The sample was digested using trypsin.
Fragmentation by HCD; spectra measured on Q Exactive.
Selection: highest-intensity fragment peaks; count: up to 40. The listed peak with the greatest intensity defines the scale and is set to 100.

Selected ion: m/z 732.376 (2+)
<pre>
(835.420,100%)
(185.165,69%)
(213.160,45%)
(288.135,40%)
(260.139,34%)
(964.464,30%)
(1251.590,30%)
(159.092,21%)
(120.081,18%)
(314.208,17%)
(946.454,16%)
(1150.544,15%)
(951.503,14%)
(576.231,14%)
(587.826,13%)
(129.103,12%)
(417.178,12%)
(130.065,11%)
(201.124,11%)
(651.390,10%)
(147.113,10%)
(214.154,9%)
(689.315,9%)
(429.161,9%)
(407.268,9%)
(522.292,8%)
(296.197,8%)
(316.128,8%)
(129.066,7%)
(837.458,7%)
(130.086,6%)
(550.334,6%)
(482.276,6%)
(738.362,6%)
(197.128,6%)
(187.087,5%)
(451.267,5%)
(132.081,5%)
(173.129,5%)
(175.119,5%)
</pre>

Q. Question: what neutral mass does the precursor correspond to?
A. 1462.737 Da [(m/z − 1.00728) × 2].

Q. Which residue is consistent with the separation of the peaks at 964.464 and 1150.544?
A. The distance between the peaks is 186.080, which fits the residue mass of tryptophan (W), 186.079.

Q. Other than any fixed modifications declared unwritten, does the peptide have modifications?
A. No reportable modification.

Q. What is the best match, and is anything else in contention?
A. IVTWEPSEDFIK, very strong

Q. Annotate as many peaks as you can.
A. 835.420 y7, 185.165 a2, 213.160 b2, 288.135 int(TW), 260.139 int(TW-CO), 964.464 y8, 1251.590 y10, 159.092 immonium W, 120.081 immonium F, 314.208 b3, 946.454 y8-H2O, 1150.544 y9, 576.231 int(PSEDF), 129.103 y1-H2O, 417.178 int(TWE), 201.124 int(VT), 147.113 y1, 689.315 int(PSEDFI), 429.161 int(PSED), 407.268 y3, 522.292 y4, 296.197 b3-H2O, 316.128 int(WE), 130.086 y1-NH3, 482.276 b4-H2O, 738.362 y6, 173.129 int(VT-CO)

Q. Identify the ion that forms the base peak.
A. The signal at m/z 835.420 corresponds to y7, namely the last 7 residues (PSEDFIK), charge 1+.